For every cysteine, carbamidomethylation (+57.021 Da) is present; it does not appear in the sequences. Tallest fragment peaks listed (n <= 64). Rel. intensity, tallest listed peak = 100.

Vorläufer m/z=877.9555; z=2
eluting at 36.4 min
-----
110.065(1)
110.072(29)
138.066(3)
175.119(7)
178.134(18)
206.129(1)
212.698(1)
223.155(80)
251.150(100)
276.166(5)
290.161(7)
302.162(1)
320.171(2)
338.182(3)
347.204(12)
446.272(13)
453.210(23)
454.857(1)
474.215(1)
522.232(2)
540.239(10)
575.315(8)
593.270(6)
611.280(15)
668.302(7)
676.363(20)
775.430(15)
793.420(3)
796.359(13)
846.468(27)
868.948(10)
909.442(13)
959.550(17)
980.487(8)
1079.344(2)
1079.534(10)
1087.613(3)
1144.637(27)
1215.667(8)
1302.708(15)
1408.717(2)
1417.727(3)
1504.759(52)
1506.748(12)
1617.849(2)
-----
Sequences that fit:
  HISDSAGQLAVTEVATR: 99%
Chemical formula: C73H123N23O27; Calculated monoisotopic mass: 1753.8959 Da; Matched intensity: 90%; Protein: Advillin (AVIL, O75366); Position in protein: 254-270; Protein's organism: Homo sapiens; Measured neutral mass: 1753.896 Da
Explained peaks: imm H at 110.072, y1 at 175.119, a2 at 223.155, b2 at 251.150, y2 at 276.166, b3-H2O at 320.171, b3 at 338.182, y3 at 347.204, y4 at 446.272, b4 at 453.210, b5-H2O at 522.232, b5 at 540.239, y5 at 575.315, b6-H2O at 593.270, b6 at 611.280, b7 at 668.302, y6 at 676.363, y7 at 775.430, b8 at 796.359, y8 at 846.468, precursor-H2O++ at 868.948, b9 at 909.442, y9 at 959.550, b10 at 980.487, y10 at 1087.613, y11 at 1144.637, y12 at 1215.667, y13 at 1302.708, b14 at 1408.717, y14 at 1417.727, y15 at 1504.759, y16 at 1617.849

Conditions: Organism: Homo sapiens. Fragmentation technique: HCD.